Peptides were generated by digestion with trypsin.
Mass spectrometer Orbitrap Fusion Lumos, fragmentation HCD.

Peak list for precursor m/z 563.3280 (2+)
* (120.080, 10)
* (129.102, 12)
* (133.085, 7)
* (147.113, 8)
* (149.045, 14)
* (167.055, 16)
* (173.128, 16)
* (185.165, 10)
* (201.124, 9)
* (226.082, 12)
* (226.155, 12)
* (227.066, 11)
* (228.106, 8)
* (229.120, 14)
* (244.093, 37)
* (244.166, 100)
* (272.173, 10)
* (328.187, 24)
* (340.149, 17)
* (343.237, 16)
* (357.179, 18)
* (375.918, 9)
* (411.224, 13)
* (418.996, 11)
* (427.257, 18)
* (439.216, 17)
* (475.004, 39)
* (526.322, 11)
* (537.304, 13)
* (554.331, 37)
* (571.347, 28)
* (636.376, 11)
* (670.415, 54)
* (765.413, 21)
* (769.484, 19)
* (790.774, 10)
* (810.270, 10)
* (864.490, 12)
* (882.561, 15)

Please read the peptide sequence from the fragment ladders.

Precursor m/z 563.3280 at 2+ works out to 1124.641 Da neutral mass.

In the y series, reading runs from the C-terminus and begins at water plus a proton (19.018):
y1 147.113: +128.095 = K
y2 244.166: +97.053 = P
y3 343.237: +99.071 = V
y5 571.347: +228.110 = perhaps D + L/I, or E + V, or M + P (order unknown)
y6 670.415: +99.068 = V
y7 769.484: +99.069 = V
y8 882.561: +113.077 = L/I
From the last y ion up to MH+: 243.09 = perhaps D + Q, or E + N, or G + W (order unknown)

b series, read from the N-terminus, starting from a proton (1.007):
b2 244.093: +243.086 = perhaps D + Q, or E + N, or G + W (order unknown)
b3 357.179: +113.086 = L/I

Reading, N- to C-terminus: <243.086>LVV<228.110>VPK (unresolved stretches are given as masses). Mass does not tell L from I, so L stands for either.

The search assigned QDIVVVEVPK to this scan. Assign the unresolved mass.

QD weighs 243.086, for the gap of 243.086.
VE weighs 228.111, for the gap of 228.110.
Its calculated mass is 1124.644 Da, and the precursor gives 1124.641.

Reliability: 99%
Matched peaks: 129.102 y1-H2O, 147.113 y1, 201.124 internal-DI-CO, 226.082 b2-H2O, 226.155 y2-H2O, 227.066 b2-NH3, 229.120 internal-DI, 244.093 b2, 244.166 y2, 328.187 internal-DIV, 340.149 b3-NH3, 343.237 y3, 357.179 b3, 427.257 internal-DIVV, 439.216 b4-NH3, 537.304 b5-H2O, 554.331 parent-H2O^2+, 571.347 y5, 636.376 b6-H2O, 670.415 y6, 765.413 b7-H2O, 769.484 y7, 864.490 b8-H2O, 882.561 y8